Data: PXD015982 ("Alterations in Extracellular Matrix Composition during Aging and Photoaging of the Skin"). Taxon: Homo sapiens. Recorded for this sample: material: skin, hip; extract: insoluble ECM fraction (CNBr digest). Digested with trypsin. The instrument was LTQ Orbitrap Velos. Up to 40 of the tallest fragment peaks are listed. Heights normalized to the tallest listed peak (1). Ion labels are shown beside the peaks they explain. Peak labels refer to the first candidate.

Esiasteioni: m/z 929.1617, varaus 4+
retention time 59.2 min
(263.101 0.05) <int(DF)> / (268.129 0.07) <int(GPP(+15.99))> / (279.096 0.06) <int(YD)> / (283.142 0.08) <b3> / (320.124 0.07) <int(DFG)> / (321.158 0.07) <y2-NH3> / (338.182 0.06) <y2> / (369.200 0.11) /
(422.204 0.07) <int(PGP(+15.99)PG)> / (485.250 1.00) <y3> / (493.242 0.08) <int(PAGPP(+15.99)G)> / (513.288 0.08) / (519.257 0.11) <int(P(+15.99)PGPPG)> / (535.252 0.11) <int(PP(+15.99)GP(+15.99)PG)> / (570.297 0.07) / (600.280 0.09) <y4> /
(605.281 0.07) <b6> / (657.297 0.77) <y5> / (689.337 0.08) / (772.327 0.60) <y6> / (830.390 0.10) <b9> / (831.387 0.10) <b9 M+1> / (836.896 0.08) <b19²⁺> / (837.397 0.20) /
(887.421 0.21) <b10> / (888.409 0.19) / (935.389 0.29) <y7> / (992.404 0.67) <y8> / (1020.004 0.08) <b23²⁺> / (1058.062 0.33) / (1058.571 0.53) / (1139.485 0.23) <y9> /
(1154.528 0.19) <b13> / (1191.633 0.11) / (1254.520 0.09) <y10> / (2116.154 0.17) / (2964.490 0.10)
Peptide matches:
1. GPQGHQGPAGPP(+15.99)GP(+15.99)PGPPGP(+15.99)PGVSGGGYDFGYDGDFYR - outside chance, 10%
2. GPQGHQGPAGP(+15.99)PGPP(+15.99)GPPGP(+15.99)PGVSGGGYDFGYDGDFYR - outside chance, 10%
3. GPQGHQGPAGP(+15.99)PGP(+15.99)PGPPGPP(+15.99)GVSGGGYDFGYDGDFYR - outside chance, 10%
4. GPQGHQGPAGP(+15.99)PGPPGPP(+15.99)GP(+15.99)PGVSGGGYDFGYDGDFYR - outside chance, 10%
Measured neutral mass: 3712.618 Da